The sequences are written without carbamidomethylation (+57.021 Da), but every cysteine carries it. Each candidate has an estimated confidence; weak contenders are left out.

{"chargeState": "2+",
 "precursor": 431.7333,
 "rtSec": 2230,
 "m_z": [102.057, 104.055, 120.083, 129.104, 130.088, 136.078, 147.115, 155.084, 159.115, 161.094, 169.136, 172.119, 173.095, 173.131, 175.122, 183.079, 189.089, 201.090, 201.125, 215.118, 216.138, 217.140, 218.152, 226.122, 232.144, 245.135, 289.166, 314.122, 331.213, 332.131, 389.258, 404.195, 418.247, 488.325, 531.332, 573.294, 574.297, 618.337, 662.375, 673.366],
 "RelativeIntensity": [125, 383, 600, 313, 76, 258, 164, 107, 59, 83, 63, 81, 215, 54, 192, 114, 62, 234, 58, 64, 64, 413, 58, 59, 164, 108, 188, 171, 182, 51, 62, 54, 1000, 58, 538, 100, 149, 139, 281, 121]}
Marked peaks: 102.057 a1, 104.055 imm(M), 173.095 a2, 173.131 int. LS-CO, 175.122 y1, 183.079 b2-H2O, 201.090 b2, 201.125 int. LS, 215.118 y2-NH3, 217.140 int. ML-CO, 232.144 y2, 245.135 int. ML, 314.122 b3-H2O, 331.213 y3, 332.131 b3, 418.247 y4, 531.332 y5, 662.375 y6
Sequence: EAMLSVGR 99%
Modified residues: none
Molecular formula: C35H63N11O12S
Monoisotopic mass: 861.4378 Da
Matched intensity: 60%
Bond coverage: 6 of 7
Residues whose order the peaks leave open: E1-A2

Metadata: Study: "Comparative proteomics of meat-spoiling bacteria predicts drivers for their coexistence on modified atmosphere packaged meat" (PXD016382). Sample details: material: bacterial cells; medium: meat simulation medium; time: exponential growth phase. Enzyme: trypsin. MS instrument: Q Exactive HF-X | fragmentation: HCD.